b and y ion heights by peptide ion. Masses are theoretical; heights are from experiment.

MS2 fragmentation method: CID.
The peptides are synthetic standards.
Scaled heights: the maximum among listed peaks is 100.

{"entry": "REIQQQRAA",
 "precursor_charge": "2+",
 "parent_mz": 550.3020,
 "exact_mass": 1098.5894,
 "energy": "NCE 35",
 "peak_list": {"161.092": [4, "y2+"],"264.150": [3, "b4++"],"286.151": [9, "b2+"],"287.159": [2, "y5++"],"317.193": [4, "y3+"],"328.180": [5, "b5++"],"351.188": [2, "y6++"],"392.209": [2, "b6++"],"399.235": [22, "b3+"],"445.252": [7, "y4+"],"470.260": [100, "b7++"],"472.251": [18, "y8++"],"527.294": [32, "b4+"],"573.310": [4, "y5+"],"655.352": [22, "b5+"],"701.369": [3, "y6+"],"783.411": [25, "b6+"],"814.453": [34, "y7+"],"943.496": [26, "y8+"]}}

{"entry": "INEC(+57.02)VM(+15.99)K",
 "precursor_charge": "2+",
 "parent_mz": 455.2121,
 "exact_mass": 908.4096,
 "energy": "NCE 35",
 "peak_list": {"147.113": [7, "y1+"],"228.134": [26, "b2+"],"277.127": [1, "y4++"],"294.148": [11, "y2+"],"341.649": [5, "y5++"],"357.177": [10, "b3+"],"393.217": [10, "y3+"],"398.670": [18, "y6++"],"517.208": [3, "b4+"],"553.247": [22, "y4+"],"616.276": [6, "b5+"],"682.290": [100, "y5+"],"763.311": [11, "b6+"],"796.333": [41, "y6+"]}}

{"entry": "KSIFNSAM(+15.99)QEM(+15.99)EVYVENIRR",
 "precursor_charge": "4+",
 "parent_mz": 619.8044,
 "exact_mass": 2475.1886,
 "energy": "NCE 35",
 "peak_list": {"175.119": [1, "y1+"],"186.787": [1, "y4+++"],"216.134": [1, "b2+"],"262.824": [1, "y6+++"],"295.668": [1, "b5++"],"317.179": [1, "y7+++"],"329.218": [4, "b3+"],"331.220": [2, "y2+"],"339.184": [5, "b6++"],"344.198": [2, "y5++"],"350.201": [1, "y8+++"],"374.703": [4, "b7++"],"393.216": [4, "y9+++"],"393.733": [4, "y6++"],"442.227": [6, "y10+++"],"444.304": [2, "y3+"],"448.221": [11, "b8++"],"475.264": [10, "y7++"],"476.287": [7, "b4+"],"485.242": [8, "y11+++"],"512.250": [8, "b9++"],"524.799": [8, "y8++"],"527.928": [12, "y12+++"],"558.347": [5, "y4+"],"576.940": [71, "y13+++"],"589.320": [22, "y9++"],"590.330": [13, "b5+"],"629.629": [8, "y15+++"],"650.289": [7, "b11++"],"662.838": [46, "y10++"],"667.644": [8, "y16+++"],"677.362": [14, "b6+"],"687.390": [5, "y5+"],"716.666": [7, "y17+++"],"727.359": [32, "y11++"],"748.399": [21, "b7+"],"754.361": [6, "y18+++"],"764.345": [5, "b13++"],"783.372": [11, "y19+++"],"786.458": [4, "y6+"],"791.388": [64, "y12++"],"845.876": [2, "b14++"],"864.906": [100, "y13++"],"895.410": [8, "b15++"],"895.434": [8, "b8+"],"900.424": [4, "y14++"],"949.521": [1, "y7+"],"1023.493": [2, "b9+"],"1048.590": [1, "y8+"],"1073.495": [1, "b18++"],"1074.496": [1, "y17++"],"1131.038": [1, "y18++"],"1151.546": [1, "b19++"],"1152.535": [1, "b10+"],"1174.554": [1, "y19++"],"1177.632": [1, "y9+"],"1324.668": [1, "y10+"]}}

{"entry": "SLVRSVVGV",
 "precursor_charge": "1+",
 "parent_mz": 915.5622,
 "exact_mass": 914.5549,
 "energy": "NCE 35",
 "peak_list": {"274.176": [2, "y3+"],"300.192": [10, "b3+"],"373.245": [1, "y4+"],"456.293": [100, "b4+"],"460.277": [2, "y5+"],"543.325": [42, "b5+"],"616.378": [27, "y6+"],"642.393": [40, "b6+"],"715.446": [23, "y7+"],"741.462": [69, "b7+"],"798.483": [85, "b8+"],"828.530": [5, "y8+"]}}

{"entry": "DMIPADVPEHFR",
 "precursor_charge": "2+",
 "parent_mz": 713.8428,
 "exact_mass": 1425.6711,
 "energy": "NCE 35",
 "peak_list": {"247.075": [9, "b2+"],"322.187": [2, "y2+"],"360.159": [5, "b3+"],"392.709": [1, "y6++"],"450.222": [1, "y7++"],"457.212": [1, "b4+"],"459.246": [2, "y3+"],"528.249": [1, "b5+"],"534.267": [98, "y9++"],"553.253": [1, "b10++"],"588.289": [1, "y4+"],"590.809": [8, "y10++"],"643.276": [3, "b6+"],"656.329": [9, "y11++"],"685.342": [100, "y5+"],"742.344": [7, "b7+"],"784.410": [11, "y6+"],"839.397": [1, "b8+"],"899.437": [6, "y7+"],"968.439": [1, "b9+"],"970.474": [4, "y8+"],"1067.527": [54, "y9+"],"1105.498": [2, "b10+"],"1180.611": [1, "y10+"],"1252.567": [1, "b11+"],"1311.651": [1, "y11+"]}}

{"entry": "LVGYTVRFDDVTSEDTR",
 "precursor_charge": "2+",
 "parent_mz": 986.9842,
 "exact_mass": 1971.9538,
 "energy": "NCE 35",
 "peak_list": {"276.167": [4, "y2+"],"391.194": [5, "y3+"],"433.245": [2, "b4+"],"461.709": [2, "y8++"],"520.236": [1, "y4+"],"526.282": [2, "b9++"],"534.292": [2, "b5+"],"607.268": [4, "y5+"],"633.330": [4, "b11++"],"633.361": [4, "b6+"],"708.316": [6, "y6+"],"720.342": [2, "y12++"],"727.370": [8, "b13++"],"789.462": [9, "b7+"],"791.891": [4, "b14++"],"807.384": [74, "y7+"],"849.404": [6, "b15++"],"852.397": [4, "y14++"],"899.928": [2, "b16++"],"922.411": [73, "y8+"],"930.442": [12, "y16++"],"936.530": [5, "b8+"],"1037.438": [7, "y9+"],"1051.557": [48, "b9+"],"1166.584": [98, "b10+"],"1184.507": [13, "y10+"],"1265.652": [6, "b11+"],"1340.608": [1, "y11+"],"1366.700": [6, "b12+"],"1453.732": [4, "b13+"],"1540.724": [1, "y13+"],"1582.775": [5, "b14+"],"1697.802": [100, "b15+"],"1798.849": [5, "b16+"]}}

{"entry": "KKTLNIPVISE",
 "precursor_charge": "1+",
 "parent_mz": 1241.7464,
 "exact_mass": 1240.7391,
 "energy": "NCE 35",
 "peak_list": {"358.245": [16, "b3+"],"447.245": [7, "y4+"],"471.329": [2, "b4+"],"544.298": [5, "y5+"],"585.372": [3, "b5+"],"657.382": [18, "y6+"],"698.456": [2, "b6+"],"771.425": [12, "y7+"],"795.509": [2, "b7+"],"884.509": [100, "y8+"],"894.577": [3, "b8+"],"1007.661": [1, "b9+"],"1094.693": [11, "b10+"],"1113.651": [10, "y10+"]}}

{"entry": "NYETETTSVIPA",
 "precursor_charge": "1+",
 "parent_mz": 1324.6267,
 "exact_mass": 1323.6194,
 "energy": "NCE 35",
 "peak_list": {"407.156": [1, "b3+"],"508.204": [1, "b4+"],"587.340": [1, "y6+"],"637.246": [1, "b5+"],"688.388": [2, "y7+"],"738.294": [1, "b6+"],"817.430": [1, "y8+"],"839.342": [5, "b7+"],"918.478": [2, "y9+"],"926.374": [2, "b8+"],"1025.442": [18, "b9+"],"1047.520": [1, "y10+"],"1138.526": [100, "b10+"],"1235.579": [2, "b11+"]}}

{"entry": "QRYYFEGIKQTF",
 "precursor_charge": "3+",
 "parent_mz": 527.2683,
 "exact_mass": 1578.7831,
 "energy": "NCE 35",
 "peak_list": {"166.086": [24, "y1+"],"262.147": [1, "y4++"],"267.134": [11, "y2+"],"285.167": [1, "b2+"],"306.150": [1, "b4++"],"318.689": [2, "y5++"],"347.200": [7, "y6++"],"379.685": [8, "b5++"],"395.193": [5, "y3+"],"411.721": [6, "y7++"],"444.206": [72, "b6++"],"448.230": [3, "b3+"],"472.717": [24, "b7++"],"485.256": [3, "y8++"],"523.287": [1, "y4+"],"593.306": [6, "b9++"],"611.294": [7, "b4+"],"636.372": [6, "y5+"],"648.319": [7, "y10++"],"657.336": [31, "b10++"],"693.393": [29, "y6+"],"707.859": [100, "b11++"],"726.370": [1, "y11++"],"758.362": [10, "b5+"],"822.436": [3, "y7+"],"887.405": [26, "b6+"],"944.426": [5, "b7+"],"969.504": [1, "y8+"],"1057.510": [2, "b8+"],"1185.605": [1, "b9+"]}}

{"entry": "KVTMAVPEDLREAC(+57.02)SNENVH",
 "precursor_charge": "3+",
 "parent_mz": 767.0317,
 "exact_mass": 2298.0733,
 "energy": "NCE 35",
 "peak_list": {"228.171": [1, "b2+"],"230.633": [1, "b4++"],"255.145": [1, "y2+"],"266.152": [1, "b5++"],"315.686": [1, "b6++"],"329.218": [1, "b3+"],"350.156": [1, "y6++"],"364.212": [1, "b7++"],"369.188": [2, "y3+"],"430.172": [1, "y7++"],"460.259": [2, "b4+"],"486.247": [1, "b9++"],"498.231": [1, "y4+"],"530.212": [1, "y9++"],"531.296": [4, "b5+"],"608.262": [1, "y10++"],"612.274": [4, "y5+"],"620.840": [1, "b11++"],"630.364": [22, "b6+"],"664.804": [100, "y11++"],"685.361": [1, "b12++"],"699.306": [2, "y6+"],"720.879": [3, "b13++"],"722.318": [6, "y12++"],"727.417": [2, "b7+"],"786.839": [1, "y13++"],"800.895": [2, "b14++"],"835.365": [77, "y14++"],"844.411": [2, "b15++"],"856.460": [2, "b8+"],"859.336": [2, "y7+"],"884.900": [28, "y15++"],"901.432": [4, "b16++"],"920.418": [30, "y16++"],"930.373": [2, "y8+"],"965.953": [7, "b17++"],"971.487": [34, "b9+"],"985.938": [19, "y17++"],"1036.462": [92, "y18++"],"1059.416": [4, "y9+"],"1072.509": [56, "b19++"],"1084.571": [1, "b10+"],"1085.996": [44, "y19++"],"1215.517": [1, "y10+"],"1240.672": [1, "b11+"],"1328.601": [2, "y11+"],"1369.714": [1, "b12+"],"1443.628": [1, "y12+"],"1572.671": [1, "y13+"],"1600.782": [1, "b14+"],"1669.724": [2, "y14+"],"1687.814": [1, "b15+"],"1801.857": [1, "b16+"],"1839.829": [1, "y16+"]}}